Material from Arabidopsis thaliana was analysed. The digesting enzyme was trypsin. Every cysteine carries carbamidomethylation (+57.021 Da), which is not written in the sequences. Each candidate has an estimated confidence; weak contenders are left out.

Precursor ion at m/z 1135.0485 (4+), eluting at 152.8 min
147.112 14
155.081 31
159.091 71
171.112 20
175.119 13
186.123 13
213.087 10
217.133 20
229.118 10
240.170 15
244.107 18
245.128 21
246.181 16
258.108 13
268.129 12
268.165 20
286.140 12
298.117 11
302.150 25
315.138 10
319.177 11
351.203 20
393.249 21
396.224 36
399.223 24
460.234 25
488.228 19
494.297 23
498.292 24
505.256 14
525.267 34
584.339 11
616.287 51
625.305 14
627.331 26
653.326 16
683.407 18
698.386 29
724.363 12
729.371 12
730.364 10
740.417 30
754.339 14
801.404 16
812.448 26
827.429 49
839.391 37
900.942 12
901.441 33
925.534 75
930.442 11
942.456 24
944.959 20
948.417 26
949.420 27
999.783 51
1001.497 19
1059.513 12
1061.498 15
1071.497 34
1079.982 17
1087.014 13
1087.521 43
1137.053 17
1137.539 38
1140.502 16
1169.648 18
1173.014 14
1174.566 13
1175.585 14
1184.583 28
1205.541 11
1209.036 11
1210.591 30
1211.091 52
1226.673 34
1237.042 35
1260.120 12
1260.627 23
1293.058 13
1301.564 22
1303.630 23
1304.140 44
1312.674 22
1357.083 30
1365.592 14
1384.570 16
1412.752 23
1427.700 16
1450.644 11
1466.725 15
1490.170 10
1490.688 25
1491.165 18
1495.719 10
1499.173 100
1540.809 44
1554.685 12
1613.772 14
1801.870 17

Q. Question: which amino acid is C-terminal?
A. K, that is, lysine.

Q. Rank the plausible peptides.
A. {"GKPTSLVELPFGWQPGIQEGAADWDEDWDKLEDEGFTFVK": "99%"}

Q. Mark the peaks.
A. 147.112 -> y1; 155.081 -> PG internal; 159.091 -> imm(W); 171.112 -> GI internal; 186.123 -> b2; 217.133 -> PF-CO internal; 229.118 -> VE internal; 244.107 -> GW internal; 245.128 -> PF internal; 246.181 -> y2; 258.108 -> QE internal; 268.129 -> PTS-H2O internal; 268.165 -> PGI internal; 286.140 -> PTS internal; 302.150 -> PFG internal; 393.249 -> y3; 396.224 -> QPGI internal; 399.223 -> PTSL internal; 488.228 -> PFGW internal; 494.297 -> y4; 498.292 -> PTSLV internal; 525.267 -> PGIQE internal; 584.339 -> b6; 616.287 -> PFGWQ internal; 627.331 -> PTSLVE internal; 683.407 -> b7; 698.386 -> y6; 812.448 -> b8; 827.429 -> y7; 925.534 -> b9; 942.456 -> y8; 948.417 -> y24+++; 999.783 -> y26+++; 1071.497 -> y9; 1079.982 -> y17++; 1169.648 -> b11; 1173.014 -> y19++; 1184.583 -> y10; 1226.673 -> b12; 1237.042 -> y21++; 1293.058 -> y22-NH3++; 1301.564 -> y22++; 1312.674 -> y11; 1357.083 -> y23-NH3++; 1365.592 -> y23++; 1412.752 -> b13; 1427.700 -> y12; 1450.644 -> y25++; 1490.170 -> y26-H2O++; 1499.173 -> y26++; 1540.809 -> b14; 1554.685 -> y27-NH3++; 1613.772 -> y13

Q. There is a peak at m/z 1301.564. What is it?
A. That peak, m/z 1301.564, is y22++: the last 22 residues (EGAADWDEDWDKLEDEGFTFVK), charge 2+.